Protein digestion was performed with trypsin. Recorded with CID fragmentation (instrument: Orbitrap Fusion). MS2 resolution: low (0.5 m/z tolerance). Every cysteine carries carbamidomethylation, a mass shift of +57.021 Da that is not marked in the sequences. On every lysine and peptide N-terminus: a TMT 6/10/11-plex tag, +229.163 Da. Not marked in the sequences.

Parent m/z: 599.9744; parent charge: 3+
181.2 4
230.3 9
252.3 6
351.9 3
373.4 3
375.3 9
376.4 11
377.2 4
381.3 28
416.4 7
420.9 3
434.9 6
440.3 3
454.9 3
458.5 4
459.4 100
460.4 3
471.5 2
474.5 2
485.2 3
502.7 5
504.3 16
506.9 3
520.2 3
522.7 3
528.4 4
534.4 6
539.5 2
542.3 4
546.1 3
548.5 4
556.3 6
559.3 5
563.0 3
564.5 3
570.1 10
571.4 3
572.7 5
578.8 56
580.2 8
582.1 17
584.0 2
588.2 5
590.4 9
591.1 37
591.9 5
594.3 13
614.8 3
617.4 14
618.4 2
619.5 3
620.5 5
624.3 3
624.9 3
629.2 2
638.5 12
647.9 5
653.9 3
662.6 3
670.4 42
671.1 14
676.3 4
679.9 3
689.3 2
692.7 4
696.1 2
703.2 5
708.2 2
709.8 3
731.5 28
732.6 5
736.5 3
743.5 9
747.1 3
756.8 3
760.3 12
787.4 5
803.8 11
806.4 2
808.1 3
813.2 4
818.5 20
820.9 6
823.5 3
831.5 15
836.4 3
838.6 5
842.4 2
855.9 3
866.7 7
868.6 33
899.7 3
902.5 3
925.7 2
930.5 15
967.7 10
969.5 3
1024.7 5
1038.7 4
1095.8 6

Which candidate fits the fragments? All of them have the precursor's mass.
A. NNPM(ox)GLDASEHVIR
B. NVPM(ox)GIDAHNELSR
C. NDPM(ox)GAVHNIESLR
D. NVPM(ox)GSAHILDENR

C
The b and y ions that match come to 4 for A, 8 for B, 22 for C and 5 for D.

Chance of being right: 0.99
What each peak is: b2 459.4, y12^2 670.4, b9^2 591.1, y7 868.6, y6 731.5, y4 504.3, b6 831.5, b7 930.5, y5 617.4, p-H2O^3 594.3, b5 760.3, b13-H2O^2 803.8, y8 967.7, b2^2 230.3, y3 375.3, b5-NH3 743.5, b3 556.3, b10^2 647.9, y6 13C 732.6, y9 1038.7, a3 528.4, b2 13C 460.4, y5 13C 618.4